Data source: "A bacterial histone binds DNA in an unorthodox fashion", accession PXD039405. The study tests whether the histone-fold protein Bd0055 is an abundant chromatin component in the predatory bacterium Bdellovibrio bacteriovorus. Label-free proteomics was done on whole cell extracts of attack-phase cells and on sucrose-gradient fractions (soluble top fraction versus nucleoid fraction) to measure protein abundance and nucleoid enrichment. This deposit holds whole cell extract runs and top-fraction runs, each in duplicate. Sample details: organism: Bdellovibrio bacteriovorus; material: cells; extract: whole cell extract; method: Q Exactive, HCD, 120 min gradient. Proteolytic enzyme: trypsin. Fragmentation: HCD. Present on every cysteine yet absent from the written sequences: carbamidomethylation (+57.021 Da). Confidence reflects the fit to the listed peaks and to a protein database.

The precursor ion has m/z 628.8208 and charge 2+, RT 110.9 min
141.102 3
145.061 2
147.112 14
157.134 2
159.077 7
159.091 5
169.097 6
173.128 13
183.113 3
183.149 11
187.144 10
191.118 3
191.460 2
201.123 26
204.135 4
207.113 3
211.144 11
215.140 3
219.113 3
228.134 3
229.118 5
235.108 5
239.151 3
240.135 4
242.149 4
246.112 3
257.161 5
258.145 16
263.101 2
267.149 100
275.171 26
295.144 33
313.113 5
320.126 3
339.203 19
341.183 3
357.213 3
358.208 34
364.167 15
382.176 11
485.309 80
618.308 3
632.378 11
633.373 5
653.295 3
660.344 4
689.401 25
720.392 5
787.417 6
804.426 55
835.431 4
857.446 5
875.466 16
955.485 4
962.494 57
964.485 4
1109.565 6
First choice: FFSAN[+0.9840]GFPIQK, 0.99
Mass error: +2.6 ppm; Matched intensity: 73%; Bonds covered: 9 of 10; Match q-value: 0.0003; From protein: Glutamine--fructose-6-phosphate aminotransferase [isomerizing] (glmS, A0A1Z3N4T2); Protein positions: 221-231; Protein's organism: Bdellovibrio bacteriovorus; Neutral mass: 1255.627 Da; Order taken from the database: P8-I9
Peak labels: y1 147.112 | SA internal 159.077 | PI-CO internal 183.149 | FS-CO internal 207.113 | PI internal 211.144 | FS internal 235.108 | IQ internal 242.149 | y2-H2O 257.161 | y2-NH3 258.145 | a2 267.149 | y2 275.171 | b2 295.144 | N[+0.9840]GF internal 320.126 | PIQ internal 339.203 | b3-H2O 364.167 | b3 382.176 | y4 485.309 | y5 632.378 | y6 689.401 | y7 804.426 | y8 875.466 | y9 962.494 | y10 1109.565